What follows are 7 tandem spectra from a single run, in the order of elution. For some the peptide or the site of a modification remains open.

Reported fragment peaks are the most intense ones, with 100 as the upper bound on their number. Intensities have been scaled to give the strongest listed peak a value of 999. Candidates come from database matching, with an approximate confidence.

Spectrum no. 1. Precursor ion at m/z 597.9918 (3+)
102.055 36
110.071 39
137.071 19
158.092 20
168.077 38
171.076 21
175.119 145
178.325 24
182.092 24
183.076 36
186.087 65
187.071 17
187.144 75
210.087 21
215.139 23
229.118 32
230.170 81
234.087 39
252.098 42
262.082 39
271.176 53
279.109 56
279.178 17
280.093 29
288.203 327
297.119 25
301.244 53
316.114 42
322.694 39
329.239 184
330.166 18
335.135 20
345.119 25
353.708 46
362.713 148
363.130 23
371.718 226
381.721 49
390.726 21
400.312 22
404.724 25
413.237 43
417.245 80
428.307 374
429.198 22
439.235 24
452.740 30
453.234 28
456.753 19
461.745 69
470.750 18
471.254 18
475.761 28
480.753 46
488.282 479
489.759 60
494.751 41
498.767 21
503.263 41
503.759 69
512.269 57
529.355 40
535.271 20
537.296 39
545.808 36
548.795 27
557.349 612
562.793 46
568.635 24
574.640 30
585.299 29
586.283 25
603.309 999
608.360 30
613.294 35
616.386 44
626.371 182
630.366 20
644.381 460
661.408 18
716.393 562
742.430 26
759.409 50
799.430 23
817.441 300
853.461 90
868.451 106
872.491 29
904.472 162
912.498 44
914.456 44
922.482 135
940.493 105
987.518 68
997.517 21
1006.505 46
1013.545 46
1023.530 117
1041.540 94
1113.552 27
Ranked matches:
#1 (tmt)-VLDSPS(ph)APVNLTIR via the M+1 peak: 0.65
#2 (tmt)-VLDSPSAPVNLT(ph)IR via the M+1 peak: 0.10
Localization is not certain.
Identified fragments for the leading candidate: 158.09 -> y1-17; 175.12 -> y1; 230.17 -> cleaved tag; 271.18 -> y2-17; 288.20 -> y2; 301.24 -> a1; 329.24 -> b1; 529.36 -> a3; 557.35 -> b3; 616.39 -> a4; 626.37 -> b4-18; 644.38 -> b4

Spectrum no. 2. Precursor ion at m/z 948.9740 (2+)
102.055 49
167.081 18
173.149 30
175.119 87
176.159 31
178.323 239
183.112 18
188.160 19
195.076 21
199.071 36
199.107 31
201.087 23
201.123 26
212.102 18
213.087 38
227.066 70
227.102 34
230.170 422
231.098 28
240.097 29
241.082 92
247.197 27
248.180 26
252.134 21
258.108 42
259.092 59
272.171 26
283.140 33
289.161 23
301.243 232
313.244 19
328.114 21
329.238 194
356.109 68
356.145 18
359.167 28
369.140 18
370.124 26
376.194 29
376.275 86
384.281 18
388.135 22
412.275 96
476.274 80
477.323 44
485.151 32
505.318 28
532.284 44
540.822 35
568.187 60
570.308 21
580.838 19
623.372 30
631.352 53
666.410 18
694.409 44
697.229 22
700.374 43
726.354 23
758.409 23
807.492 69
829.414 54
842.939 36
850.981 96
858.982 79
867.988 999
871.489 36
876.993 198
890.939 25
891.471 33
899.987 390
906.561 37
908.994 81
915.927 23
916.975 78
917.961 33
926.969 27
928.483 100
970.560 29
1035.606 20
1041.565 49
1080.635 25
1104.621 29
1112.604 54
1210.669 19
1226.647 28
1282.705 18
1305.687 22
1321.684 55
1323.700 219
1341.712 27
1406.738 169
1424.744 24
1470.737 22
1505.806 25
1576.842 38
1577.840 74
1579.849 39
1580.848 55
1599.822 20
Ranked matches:
#1 (tmt)-VM(ox)PNAIVQ(deam)S(ph)VGVSGGR: 0.90
Share of listed intensity explained: 40%; Backbone bonds with an ion: 10 of 15
Identified fragments: 175.12 -> y1; 230.17 -> cleaved tag; 283.14 -> internal PNA; 289.16 -> y3; 301.24 -> a1; 329.24 -> b1; 359.17 -> y4-17; 376.19 -> y4; 412.28 -> b2-64; 476.27 -> b2; 532.28 -> y6; 623.37 -> b4-64; 631.35 -> y7; 694.41 -> b5-64; 700.37 -> y8-98; 758.41 -> b5; 807.49 -> b6-64; 829.41 -> y9-98; 871.49 -> b6; 899.99 -> precursor-98(2+); 906.56 -> b7-64; 916.98 -> precursor-64(2+); 928.48 -> y10-98; 970.56 -> b7; 1035.61 -> b8-64; 1041.57 -> y11-98; 1112.60 -> y12-98; 1226.65 -> y13-98; 1323.70 -> y14-98; 1470.74 -> y15-98

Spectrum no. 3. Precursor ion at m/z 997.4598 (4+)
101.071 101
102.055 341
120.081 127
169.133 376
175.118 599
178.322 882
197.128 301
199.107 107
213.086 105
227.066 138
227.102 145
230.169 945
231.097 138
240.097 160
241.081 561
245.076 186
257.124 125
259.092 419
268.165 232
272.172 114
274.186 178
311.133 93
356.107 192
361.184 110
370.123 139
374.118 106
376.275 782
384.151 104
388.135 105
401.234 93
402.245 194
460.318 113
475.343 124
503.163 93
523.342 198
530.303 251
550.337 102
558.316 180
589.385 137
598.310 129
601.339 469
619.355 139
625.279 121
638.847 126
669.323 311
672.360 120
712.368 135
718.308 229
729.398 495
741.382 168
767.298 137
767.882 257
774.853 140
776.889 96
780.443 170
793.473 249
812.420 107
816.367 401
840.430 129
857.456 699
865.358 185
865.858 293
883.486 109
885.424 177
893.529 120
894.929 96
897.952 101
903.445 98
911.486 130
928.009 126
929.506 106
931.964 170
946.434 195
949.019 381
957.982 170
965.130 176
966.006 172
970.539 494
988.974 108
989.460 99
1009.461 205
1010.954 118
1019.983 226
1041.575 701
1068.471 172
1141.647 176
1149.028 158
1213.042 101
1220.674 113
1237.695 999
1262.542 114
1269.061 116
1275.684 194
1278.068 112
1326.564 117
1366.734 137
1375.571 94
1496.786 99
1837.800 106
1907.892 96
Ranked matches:
#1 (tmt)-RGN(deam)NS(ph)AVGSNADLT(ph)IEEDEEEEPVALQQAQQVR: 0.80
#2 (tmt)-RGNN(deam)S(ph)AVGSNADLT(ph)IEEDEEEEPVALQQAQQVR: 0.10
Taxon: Mus musculus
Identified fragments for the leading candidate: 101.07 -> immonium Q; 102.06 -> immonium E; 175.12 -> y1; 230.17 -> cleaved tag; 268.17 -> internal PVA; 274.19 -> y2; 356.11 -> internal EED-18; 370.12 -> internal EEE-18; 374.12 -> internal EED; 388.14 -> internal EEE; 402.25 -> y3; 503.16 -> internal EEDE; 530.30 -> y4; 558.32 -> b3; 601.34 -> y5; 619.36 -> y11(2+); 625.28 -> b10-18(2+); 672.36 -> b4; 712.37 -> y6-17; 718.31 -> b12-18(2+); 729.40 -> y6; 741.38 -> b5-98; 774.85 -> b13-18(2+); 812.42 -> b6-98; 840.43 -> y7-17; 857.46 -> y7; 865.36 -> b14-18(2+); 865.86 -> b14-17(2+); 911.49 -> b7-98; 946.43 -> b16-98(2+); 970.54 -> y8; 1009.46 -> b7; 1010.95 -> b17-98(2+); 1041.58 -> y9; 1068.47 -> b18-98(2+); 1220.67 -> y11-17; 1237.70 -> y11; 1326.56 -> b22-98(2+); 1366.73 -> y12

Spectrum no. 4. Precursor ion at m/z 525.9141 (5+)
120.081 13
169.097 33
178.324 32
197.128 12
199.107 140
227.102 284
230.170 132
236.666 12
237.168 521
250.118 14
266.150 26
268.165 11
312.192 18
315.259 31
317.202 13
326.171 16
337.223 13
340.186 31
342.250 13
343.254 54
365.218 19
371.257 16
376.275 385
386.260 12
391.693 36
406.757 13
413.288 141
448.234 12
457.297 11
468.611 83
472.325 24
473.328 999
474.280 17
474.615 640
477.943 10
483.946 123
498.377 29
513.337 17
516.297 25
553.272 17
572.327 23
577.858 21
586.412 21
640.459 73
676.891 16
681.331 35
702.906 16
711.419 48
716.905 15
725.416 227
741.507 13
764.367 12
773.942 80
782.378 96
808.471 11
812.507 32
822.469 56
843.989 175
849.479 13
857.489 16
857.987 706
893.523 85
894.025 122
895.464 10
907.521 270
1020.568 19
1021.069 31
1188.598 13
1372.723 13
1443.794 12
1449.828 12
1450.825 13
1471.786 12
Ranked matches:
#1 (tmt)-IAIITQREES(-h2o)PPPAVPEIPK(tmt): 0.75
#2 (tmt)-IAIITQREE(-h2o)SPPPAVPEIPK(tmt): 0.15
Localization is not certain.
Taxon: Mus musculus
Identified fragments for the leading candidate: 169.10 -> internal PA; 197.13 -> internal VP; 199.11 -> internal PE-28; 227.10 -> internal PE; 230.17 -> cleaved tag; 237.17 -> y2(2+); 266.15 -> internal PPA; 268.17 -> internal PAV; 315.26 -> a1; 326.17 -> internal VPE; 340.19 -> internal PEI; 343.25 -> b1; 365.22 -> internal PPAV; 376.28 -> y1; 406.76 -> y5(2+); 473.33 -> y2; 513.34 -> b7(2+); 577.86 -> b8(2+); 586.41 -> y3; 640.46 -> b4; 676.89 -> b10(2+); 716.91 -> b11-17(2+); 725.42 -> b11(2+); 741.51 -> b5; 773.94 -> b12(2+); 812.51 -> y5; 822.47 -> b13(2+); 849.48 -> b14-17(2+); 857.99 -> b14(2+); 907.52 -> b15(2+); 1020.57 -> b17(2+); 1021.07 -> b17(2+) isotope; 1449.83 -> b11; 1450.83 -> b11 isotope

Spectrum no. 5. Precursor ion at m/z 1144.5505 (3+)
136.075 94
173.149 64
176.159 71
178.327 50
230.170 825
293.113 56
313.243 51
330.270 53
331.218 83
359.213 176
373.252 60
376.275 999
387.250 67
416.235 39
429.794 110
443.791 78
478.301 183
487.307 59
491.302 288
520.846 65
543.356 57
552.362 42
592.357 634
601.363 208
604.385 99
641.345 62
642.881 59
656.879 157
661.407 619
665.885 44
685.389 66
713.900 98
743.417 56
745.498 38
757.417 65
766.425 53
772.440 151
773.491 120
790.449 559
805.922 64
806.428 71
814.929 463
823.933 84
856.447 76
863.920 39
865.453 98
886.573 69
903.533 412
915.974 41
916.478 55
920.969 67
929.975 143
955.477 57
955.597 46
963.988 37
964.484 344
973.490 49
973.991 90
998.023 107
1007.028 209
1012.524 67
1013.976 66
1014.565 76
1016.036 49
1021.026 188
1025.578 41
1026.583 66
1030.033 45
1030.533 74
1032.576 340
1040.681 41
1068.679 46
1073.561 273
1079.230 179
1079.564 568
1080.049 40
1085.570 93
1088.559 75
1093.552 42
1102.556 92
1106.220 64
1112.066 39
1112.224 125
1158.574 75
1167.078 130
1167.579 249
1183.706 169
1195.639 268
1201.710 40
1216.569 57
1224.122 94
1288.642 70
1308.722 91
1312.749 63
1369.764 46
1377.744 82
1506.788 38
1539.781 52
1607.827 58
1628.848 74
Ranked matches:
#1 (tmt)-EGK(tmt)LSLDEGGSDTES(ph)LY(ph)EIEGLN(deam)K(tmt): 0.90
Share of listed intensity explained: 60%; Backbone bonds with an ion: 16 of 23; Taxon: Mus musculus
Identified fragments: 136.08 -> immonium Y; 230.17 -> cleaved tag; 331.22 -> a1; 359.21 -> b1; 376.28 -> y1; 387.25 -> b3(2+); 416.24 -> b2; 443.79 -> b4(2+); 478.30 -> b5-18(2+); 487.31 -> b5(2+); 491.30 -> y2; 592.36 -> b7-18(2+); 601.36 -> b7(2+); 604.39 -> y3; 656.88 -> b8-18(2+); 661.41 -> y4; 665.89 -> b8(2+); 685.39 -> b9-18(2+); 713.90 -> b10-18(2+); 745.50 -> a3; 757.42 -> b11-18(2+); 766.43 -> b11(2+); 772.44 -> y5-18; 773.49 -> b3; 790.45 -> y5; 814.93 -> b12-18(2+); 823.93 -> b12(2+); 865.45 -> b13-18(2+); 886.57 -> b4; 903.53 -> y6; 929.98 -> b14-18(2+); 955.60 -> b5-18; 973.49 -> b15-98(2+); 973.99 -> b15-98(2+) isotope; 1014.57 -> y7-18; 1030.03 -> b16-98(2+); 1030.53 -> b16-98(2+) isotope; 1032.58 -> y7; 1068.68 -> b6-18; 1183.71 -> b7-18; 1201.71 -> b7; 1312.75 -> b8-18; 1369.76 -> b9-18; 1628.85 -> b12-18

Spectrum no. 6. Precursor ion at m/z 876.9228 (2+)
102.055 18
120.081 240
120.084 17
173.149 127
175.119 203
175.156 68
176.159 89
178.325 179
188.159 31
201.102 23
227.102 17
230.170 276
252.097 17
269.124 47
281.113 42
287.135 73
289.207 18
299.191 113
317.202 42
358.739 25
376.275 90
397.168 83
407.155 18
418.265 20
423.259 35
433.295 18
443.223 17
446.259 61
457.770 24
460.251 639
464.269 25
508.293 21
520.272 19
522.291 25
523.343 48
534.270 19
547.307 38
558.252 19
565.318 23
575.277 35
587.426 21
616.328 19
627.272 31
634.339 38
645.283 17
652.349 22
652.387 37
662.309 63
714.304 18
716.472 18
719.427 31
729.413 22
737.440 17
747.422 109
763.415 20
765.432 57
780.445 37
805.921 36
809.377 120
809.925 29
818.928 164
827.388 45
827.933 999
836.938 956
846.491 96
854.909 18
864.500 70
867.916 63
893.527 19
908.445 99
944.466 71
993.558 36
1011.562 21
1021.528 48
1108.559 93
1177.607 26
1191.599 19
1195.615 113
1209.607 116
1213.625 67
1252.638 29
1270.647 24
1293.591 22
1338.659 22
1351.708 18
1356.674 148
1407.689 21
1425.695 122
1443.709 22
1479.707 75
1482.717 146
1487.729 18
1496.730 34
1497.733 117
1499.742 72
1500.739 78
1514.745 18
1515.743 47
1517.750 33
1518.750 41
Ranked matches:
#1 (tmt)-SFTSLVFS(ph)N(deam)GVER: 0.90
Share of listed intensity explained: 44%; Backbone bonds with an ion: 10 of 12; Taxon: Mus musculus
Identified fragments: 102.06 -> immonium E; 120.08 -> immonium F; 175.12 -> y1; 230.17 -> cleaved tag; 287.14 -> y2-17; 289.21 -> a1; 317.20 -> b1; 443.22 -> y4-17; 446.26 -> b2-18; 460.25 -> y4; 464.27 -> b2; 547.31 -> b3-18; 558.25 -> y5-17; 565.32 -> b3; 575.28 -> y5; 634.34 -> b4-18; 652.35 -> b4; 737.44 -> a5; 747.42 -> b5-18; 765.43 -> b5; 827.93 -> precursor-98(2+); 846.49 -> b6-18; 864.50 -> b6; 867.92 -> precursor-18(2+); 993.56 -> b7-18; 1011.56 -> b7; 1191.60 -> y11-98; 1195.62 -> b9-98; 1252.64 -> b10-98; 1293.59 -> b9; 1338.66 -> y12-98; 1351.71 -> b11-98

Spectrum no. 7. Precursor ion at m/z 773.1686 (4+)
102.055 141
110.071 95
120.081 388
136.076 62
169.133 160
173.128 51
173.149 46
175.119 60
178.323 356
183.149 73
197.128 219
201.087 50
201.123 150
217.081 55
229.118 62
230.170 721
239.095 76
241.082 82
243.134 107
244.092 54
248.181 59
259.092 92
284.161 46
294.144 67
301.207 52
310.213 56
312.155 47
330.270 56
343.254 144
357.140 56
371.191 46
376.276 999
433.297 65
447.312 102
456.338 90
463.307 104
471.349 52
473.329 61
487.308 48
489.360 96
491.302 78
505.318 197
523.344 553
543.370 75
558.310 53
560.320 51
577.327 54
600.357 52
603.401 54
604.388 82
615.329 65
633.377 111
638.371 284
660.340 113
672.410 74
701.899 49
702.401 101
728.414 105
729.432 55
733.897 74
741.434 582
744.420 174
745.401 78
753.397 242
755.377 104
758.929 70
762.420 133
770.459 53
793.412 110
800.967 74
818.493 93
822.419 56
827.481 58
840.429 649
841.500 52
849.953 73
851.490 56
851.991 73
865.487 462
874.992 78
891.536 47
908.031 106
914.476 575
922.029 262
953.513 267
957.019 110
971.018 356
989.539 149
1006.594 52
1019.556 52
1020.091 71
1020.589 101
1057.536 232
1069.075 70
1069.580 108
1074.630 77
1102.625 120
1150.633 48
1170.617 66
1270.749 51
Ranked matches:
#1 (tmt)-ILSES(ph)PPPARLDIQ(deam)LPVISDDFK(tmt): 0.90
Share of listed intensity explained: 62%; Backbone bonds with an ion: 14 of 22; Taxon: Mus musculus
Identified fragments: 102.06 -> immonium E; 120.08 -> immonium F; 169.13 -> internal PV-28; 173.13 -> internal LS-28; 197.13 -> internal PV; 201.12 -> internal LS; 217.08 -> internal SE; 229.12 -> internal LD; 230.17 -> cleaved tag; 243.13 -> internal IQ(deam); 310.21 -> internal LPV; 343.25 -> b1; 376.28 -> y1; 456.34 -> b2; 523.34 -> y2; 543.37 -> b3; 638.37 -> y3; 672.41 -> b4; 741.43 -> b5-98; 744.42 -> b12-98(2+); 753.40 -> y4; 793.41 -> b12(2+); 800.97 -> b13-98(2+); 822.42 -> y5-18; 840.43 -> y5; 849.95 -> b13(2+); 865.49 -> b14-98(2+); 914.48 -> b14(2+); 922.03 -> b15-98(2+); 953.51 -> y6; 971.02 -> b15(2+); 1020.09 -> b17-98(2+); 1020.59 -> b17-98(2+) isotope; 1069.08 -> b17(2+); 1069.58 -> b17(2+) isotope

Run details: Biological source: Mus musculus. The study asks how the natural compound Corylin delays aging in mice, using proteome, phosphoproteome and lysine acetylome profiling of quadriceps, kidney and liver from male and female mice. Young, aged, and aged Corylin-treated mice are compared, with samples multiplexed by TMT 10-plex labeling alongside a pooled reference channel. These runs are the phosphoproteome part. Conditions of this sample: strain: C57BL/6J; material: quadriceps muscle; extract: TiO2 phosphopeptide enrichment (acetyl-lysine flow-through); sex: female; mixed groups: young, aged, aged + Corylin, pooled reference. Protease for the digest: trypsin. Source instrument: Orbitrap Fusion Lumos.